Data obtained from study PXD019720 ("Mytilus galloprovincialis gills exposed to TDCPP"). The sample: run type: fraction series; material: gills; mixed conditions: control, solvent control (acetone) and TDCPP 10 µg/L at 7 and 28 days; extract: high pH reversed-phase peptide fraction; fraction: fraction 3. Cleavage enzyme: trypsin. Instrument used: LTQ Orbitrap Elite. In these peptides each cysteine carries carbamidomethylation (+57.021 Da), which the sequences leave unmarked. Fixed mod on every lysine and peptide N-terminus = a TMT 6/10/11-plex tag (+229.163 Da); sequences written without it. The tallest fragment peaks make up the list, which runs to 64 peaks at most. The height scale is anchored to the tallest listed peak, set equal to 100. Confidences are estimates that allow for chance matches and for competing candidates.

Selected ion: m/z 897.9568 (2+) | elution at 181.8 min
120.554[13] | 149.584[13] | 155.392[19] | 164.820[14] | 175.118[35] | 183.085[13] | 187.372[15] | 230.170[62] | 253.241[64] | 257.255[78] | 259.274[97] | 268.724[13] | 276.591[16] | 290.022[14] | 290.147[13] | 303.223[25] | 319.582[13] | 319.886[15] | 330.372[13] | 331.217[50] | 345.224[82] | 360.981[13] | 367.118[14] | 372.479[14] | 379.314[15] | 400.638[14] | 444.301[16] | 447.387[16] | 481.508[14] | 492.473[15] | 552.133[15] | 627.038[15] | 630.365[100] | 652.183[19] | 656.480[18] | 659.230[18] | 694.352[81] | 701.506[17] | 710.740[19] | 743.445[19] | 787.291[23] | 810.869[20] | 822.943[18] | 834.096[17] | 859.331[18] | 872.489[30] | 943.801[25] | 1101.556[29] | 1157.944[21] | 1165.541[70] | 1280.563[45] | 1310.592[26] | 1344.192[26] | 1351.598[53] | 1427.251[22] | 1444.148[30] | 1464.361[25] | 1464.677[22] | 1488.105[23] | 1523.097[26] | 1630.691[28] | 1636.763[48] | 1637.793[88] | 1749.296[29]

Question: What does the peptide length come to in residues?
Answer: 14 residues in total.

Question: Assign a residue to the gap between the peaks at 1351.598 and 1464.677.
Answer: Observed 113.079, residue mass 113.084, matched to leucine or isoleucine (L/I).

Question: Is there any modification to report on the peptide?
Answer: Negative.

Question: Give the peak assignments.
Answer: 175.118 y1 +R | 345.224 y3 +GL | 694.352 y6 +FSD | 1165.541 y10 | 1280.563 y11 +D | 1351.598 y12 +A | 1464.677 y13 +I | 331.217 b1 +T | 444.301 b2 +I | 630.365 b4 +AD | 743.445 b5 +L | 872.489 b6 +E | 1101.556 b8 +ND | 303.223 a1 | 230.170 intact tag

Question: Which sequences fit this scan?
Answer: TIADLENDFSDGLR [99%]